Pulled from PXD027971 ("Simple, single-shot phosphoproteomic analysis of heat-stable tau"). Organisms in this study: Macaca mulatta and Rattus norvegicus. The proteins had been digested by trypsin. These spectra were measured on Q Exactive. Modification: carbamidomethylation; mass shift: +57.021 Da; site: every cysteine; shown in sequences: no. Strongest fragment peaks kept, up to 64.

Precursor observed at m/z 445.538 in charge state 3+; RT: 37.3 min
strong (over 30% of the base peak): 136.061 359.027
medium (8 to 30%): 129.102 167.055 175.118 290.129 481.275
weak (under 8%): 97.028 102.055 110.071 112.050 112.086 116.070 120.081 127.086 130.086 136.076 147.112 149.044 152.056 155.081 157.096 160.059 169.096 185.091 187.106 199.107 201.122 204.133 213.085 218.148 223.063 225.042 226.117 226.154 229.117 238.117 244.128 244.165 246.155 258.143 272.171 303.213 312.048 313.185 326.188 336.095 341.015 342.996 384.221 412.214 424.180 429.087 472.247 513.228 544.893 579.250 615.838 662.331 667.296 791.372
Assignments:
| m/z | ion |
|---|---|
| 147.112 | y1 +K |
| 244.165 | y2 +P |
| 579.250 | y5 +PAS(ph) |
| 290.129 | y5++ |
| 513.228 | b5 |
| 129.102 | y1-H2O |
| 130.086 | y1-NH3 |
| 226.154 | y2-H2O |
| 313.185 | y3-H3PO4 |
| 157.096 | y3-H3PO4++ |
| 384.221 | y4-H3PO4 |
| 481.275 | y5-H3PO4 |
| 424.180 | b4-H2O |
| 667.296 | b7-H2O |
| 102.055 | Imm-E |
Candidates, best first:
- NPTEAATAPAS(ph)PK, confident
Formula: C53H88N15O23P | Calculated monoisotopic mass: 1333.5915 Da | Share of listed intensity explained: 24% | Bonds covered: 4 of 12 | Protein's organism: Rattus norvegicus | Stretches of unproven order: N1-A5, A6-A8, P9-S11